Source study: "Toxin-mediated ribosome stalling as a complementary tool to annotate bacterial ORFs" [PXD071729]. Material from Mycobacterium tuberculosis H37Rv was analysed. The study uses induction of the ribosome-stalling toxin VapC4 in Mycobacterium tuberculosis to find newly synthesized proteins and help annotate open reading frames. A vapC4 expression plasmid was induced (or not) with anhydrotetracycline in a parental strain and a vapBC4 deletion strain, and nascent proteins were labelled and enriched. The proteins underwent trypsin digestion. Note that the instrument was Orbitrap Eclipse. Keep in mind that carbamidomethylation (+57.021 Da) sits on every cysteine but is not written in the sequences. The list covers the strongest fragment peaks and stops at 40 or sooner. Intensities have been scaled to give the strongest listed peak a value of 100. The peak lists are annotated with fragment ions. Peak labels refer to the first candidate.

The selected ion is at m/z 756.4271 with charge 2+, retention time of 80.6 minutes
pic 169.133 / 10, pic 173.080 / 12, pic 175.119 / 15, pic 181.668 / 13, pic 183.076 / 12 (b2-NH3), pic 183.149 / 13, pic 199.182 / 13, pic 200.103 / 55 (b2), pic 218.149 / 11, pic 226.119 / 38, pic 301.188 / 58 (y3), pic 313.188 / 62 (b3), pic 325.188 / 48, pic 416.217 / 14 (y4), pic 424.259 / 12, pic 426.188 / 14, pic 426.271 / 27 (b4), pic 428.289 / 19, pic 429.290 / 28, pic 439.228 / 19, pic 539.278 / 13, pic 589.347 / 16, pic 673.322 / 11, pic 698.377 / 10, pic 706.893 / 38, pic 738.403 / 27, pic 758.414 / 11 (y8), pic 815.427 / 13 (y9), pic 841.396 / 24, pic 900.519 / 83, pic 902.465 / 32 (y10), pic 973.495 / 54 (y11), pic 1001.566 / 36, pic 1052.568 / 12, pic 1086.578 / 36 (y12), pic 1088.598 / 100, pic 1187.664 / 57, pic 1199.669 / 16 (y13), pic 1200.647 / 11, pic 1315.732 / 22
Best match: AQLLIASGSLAADPGK
Probability: 99%
Lower-ranked matches: none found
Modifications: none
Molecular formula: C66H114N18O22
Error: +2.7 ppm
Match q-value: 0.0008
Order taken from the database: A1-Q2, S9-A12, P14-K16